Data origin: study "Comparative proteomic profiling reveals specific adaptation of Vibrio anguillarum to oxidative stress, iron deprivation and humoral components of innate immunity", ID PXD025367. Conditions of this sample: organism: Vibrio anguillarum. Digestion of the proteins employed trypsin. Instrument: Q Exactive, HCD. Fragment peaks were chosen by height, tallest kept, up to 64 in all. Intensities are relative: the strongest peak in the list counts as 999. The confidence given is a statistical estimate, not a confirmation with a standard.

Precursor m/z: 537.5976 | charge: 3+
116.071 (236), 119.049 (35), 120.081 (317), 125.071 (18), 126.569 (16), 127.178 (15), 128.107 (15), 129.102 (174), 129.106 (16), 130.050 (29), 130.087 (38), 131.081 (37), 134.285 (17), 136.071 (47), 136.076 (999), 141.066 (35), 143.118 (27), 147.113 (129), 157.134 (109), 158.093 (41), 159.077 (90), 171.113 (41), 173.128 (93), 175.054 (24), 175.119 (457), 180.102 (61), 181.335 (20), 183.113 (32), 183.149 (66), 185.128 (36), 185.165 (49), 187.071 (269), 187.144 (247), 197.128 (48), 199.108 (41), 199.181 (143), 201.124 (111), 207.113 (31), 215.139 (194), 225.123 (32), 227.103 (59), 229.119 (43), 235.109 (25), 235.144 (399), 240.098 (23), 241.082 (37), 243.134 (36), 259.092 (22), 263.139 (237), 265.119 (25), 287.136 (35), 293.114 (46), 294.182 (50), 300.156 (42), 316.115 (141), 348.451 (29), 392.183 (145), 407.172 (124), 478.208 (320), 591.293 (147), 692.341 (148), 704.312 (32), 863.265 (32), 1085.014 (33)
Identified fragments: 136.08 [imm(Y)]; 175.12 [y1]; 235.14 [a2]; 478.21 [y4]; 187.07 [internal GE]; 187.14 [internal TL-CO]; 263.14 [b2]; 215.14 [internal TL]; 692.34 [y6]; 591.29 [y5]; 392.18 [b3]; 316.12 [internal GEE]; 407.17 [y3]; 201.12 [internal VT]; 157.13 [internal LA-CO]; 173.13 [internal VT-CO]; 159.08 [internal GE-CO]; 197.13 [internal TL-H2O]; 293.11 [internal YE]; 229.12 [internal EV]; 300.16 [internal EIG]; 158.09 [y1-NH3]; 171.11 [internal IG]; 241.08 [internal EE-H2O]; 243.13 [internal EI]; 185.13 [internal LA]; 287.14 [y2-NH3]; 183.11 [internal VT-H2O]; 225.12 [internal EI-H2O]; 143.12 [internal IG-CO]; 265.12 [internal YE-CO]; 175.05 [internal AC]; 259.09 [internal EE]
ID: VYEIGEEVTLACER
Reliability: confident, 99%
Modified residues: none; Formula: C69H111N17O25S; Precursor error: +3.2 ppm; Bond coverage: 7 of 13; Neutral mass: 1609.771 Da